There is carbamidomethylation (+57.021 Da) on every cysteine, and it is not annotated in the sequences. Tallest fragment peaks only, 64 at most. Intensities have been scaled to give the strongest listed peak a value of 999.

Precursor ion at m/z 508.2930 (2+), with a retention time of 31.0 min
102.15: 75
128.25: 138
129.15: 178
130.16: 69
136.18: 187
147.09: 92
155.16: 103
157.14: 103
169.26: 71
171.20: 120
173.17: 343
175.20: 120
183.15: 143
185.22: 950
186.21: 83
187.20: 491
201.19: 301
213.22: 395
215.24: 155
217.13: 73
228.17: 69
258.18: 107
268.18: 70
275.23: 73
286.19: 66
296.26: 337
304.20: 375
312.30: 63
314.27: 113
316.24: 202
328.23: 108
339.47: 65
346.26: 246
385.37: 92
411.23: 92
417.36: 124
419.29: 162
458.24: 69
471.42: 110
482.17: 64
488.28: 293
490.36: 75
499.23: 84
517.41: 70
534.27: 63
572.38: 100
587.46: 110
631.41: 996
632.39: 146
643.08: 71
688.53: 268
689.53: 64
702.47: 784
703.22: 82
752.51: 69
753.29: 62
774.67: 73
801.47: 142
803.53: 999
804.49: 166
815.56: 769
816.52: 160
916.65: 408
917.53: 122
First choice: VLDTVAAAQK
Confidence: high, 99%
Lower-ranked matches: none found
Theoretical neutral mass: 1014.5710 Da | Intensity explained: 38% | Cleavages seen: 9 of 9 | From protein: Ribonucleoside-diphosphate reductase (DR_B0108, Q9RZL7) | Position in protein: 639-648 | Residues the ladder does not order: none
Peak identities:
m/z 803.53: y8
m/z 185.22: a2
m/z 916.65: y9
m/z 213.22: b2
m/z 488.28: y5
m/z 688.53: y7
m/z 346.26: y3
m/z 129.15: y1-H2O
m/z 804.49: y8 iso1
m/z 417.36: y4
m/z 917.53: y9 iso1
m/z 587.46: y6
m/z 328.23: b3
m/z 258.18: y2-NH3
m/z 411.23: b4-H2O
m/z 147.09: y1
m/z 499.23: parent-H2O^2
m/z 275.23: y2
m/z 689.53: y7 iso1

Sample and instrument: Sample from Deinococcus radiodurans R1 = ATCC 13939 = DSM 20539. Experimental condition: strain: R1 (ATCC 13939); material: whole-cell lysate; genotype: wild type; treatment: 8-oxoG-modified RNA bait; medium: TGY; time: harvested at OD600 0.8; extract: RNA affinity pull-down eluate. Digestion protease: trypsin. The fragmentation method was HCD. Fragments were measured at unit resolution, so match them within 0.5 m/z.